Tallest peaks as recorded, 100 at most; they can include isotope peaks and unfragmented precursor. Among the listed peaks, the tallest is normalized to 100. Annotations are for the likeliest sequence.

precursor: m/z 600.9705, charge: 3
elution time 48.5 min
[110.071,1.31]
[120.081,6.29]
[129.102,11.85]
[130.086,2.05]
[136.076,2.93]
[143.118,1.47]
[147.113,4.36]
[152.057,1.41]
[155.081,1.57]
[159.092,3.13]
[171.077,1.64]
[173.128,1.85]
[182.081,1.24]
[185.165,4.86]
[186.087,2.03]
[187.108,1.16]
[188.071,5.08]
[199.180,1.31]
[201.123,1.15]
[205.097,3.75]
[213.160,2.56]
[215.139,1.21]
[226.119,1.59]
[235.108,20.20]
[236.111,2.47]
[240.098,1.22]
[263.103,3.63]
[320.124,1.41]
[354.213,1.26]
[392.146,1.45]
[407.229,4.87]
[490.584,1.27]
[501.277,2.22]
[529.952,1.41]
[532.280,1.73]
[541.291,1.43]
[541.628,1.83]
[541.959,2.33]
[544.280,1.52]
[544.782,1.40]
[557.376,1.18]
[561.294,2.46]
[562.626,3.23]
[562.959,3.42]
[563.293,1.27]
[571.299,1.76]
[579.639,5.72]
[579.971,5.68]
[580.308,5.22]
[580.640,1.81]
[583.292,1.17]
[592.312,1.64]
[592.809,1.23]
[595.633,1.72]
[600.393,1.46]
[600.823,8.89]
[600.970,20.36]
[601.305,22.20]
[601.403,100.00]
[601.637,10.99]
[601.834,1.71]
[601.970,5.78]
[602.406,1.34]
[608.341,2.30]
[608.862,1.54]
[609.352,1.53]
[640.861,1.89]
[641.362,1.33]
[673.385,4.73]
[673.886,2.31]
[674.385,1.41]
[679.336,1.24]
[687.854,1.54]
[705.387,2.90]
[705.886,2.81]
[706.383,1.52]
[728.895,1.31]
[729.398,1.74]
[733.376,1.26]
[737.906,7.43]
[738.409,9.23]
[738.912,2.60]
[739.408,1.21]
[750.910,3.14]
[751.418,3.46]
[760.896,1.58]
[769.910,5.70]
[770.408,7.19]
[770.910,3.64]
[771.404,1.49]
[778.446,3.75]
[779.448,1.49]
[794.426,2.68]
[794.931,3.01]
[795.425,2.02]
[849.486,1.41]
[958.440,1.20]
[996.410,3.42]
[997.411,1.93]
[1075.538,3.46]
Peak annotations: 601.305 [precursor+++ M+1] | 600.970 [precursor+++] | 235.108 [a2+] | 129.102 [y1-H2O+] | 601.637 [precursor+++ M+2] | 738.409 [y13-CH4SO++ M+1] | 737.906 [y13-CH4SO++] | 770.408 [y13++ M+1] | 120.081 [immonium F] | 601.970 [precursor+++ M+3] | 579.639 [precursor-CH4SO+++] | 769.910 [y13++] | 579.971 [precursor-CH4SO+++ M+1] | 580.308 [precursor-CH4SO+++ M+2] | 673.385 [y12-CH4SO++] | 147.113 [y1+] | 778.446 [y7+] | 770.910 [y13++ M+2] | 263.103 [b2+] | 562.959 [y14+++ M+1] | 562.626 [y14+++] | 705.387 [y12++] | 705.886 [y12++ M+1] | 738.912 [y13-CH4SO++ M+2] | 236.111 [a2+ M+1] | 673.886 [y12-CH4SO++ M+1] | 608.341 [y5+] | 130.086 [y1-NH3+] | 640.861 [y11++] | 580.640 [precursor-CH4SO+++ M+3] | 760.896 [y13-H2O++] | 608.862 [y11-CH4SO++] | 706.383 [y12++ M+2] | 771.404 [y13++ M+3] | 779.448 [y7+ M+1] | 392.146 [b3+] | 849.486 [y8+] | 674.385 [y12-CH4SO++ M+2] | 641.362 [y11++ M+1] | 563.293 [y14+++ M+2] | 739.408 [y13-CH4SO++ M+3]
ID: DFEEM[Oxidation]RKAGIFQSVK (very strong, 99%)
Mods: oxidation on M5; Intensity explained: 48%; Bonds covered: 8 of 14; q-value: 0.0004; Species: Homo sapiens; Neutral mass: 1799.890 Da; Order not shown by the fragments: M5-K7, G9-I10, F11-V14

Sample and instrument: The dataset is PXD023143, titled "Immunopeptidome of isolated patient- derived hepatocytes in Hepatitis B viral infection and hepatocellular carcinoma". Species of origin: Homo sapiens. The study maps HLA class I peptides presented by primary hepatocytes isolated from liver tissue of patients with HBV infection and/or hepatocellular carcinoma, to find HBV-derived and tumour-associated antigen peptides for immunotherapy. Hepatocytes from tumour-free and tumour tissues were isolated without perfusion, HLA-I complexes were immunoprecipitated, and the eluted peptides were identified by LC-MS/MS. Sample details: extract: HLA-I bound peptides (immunoprecipitation). No protease was added before measurement. Setup: Orbitrap Fusion Lumos, HCD.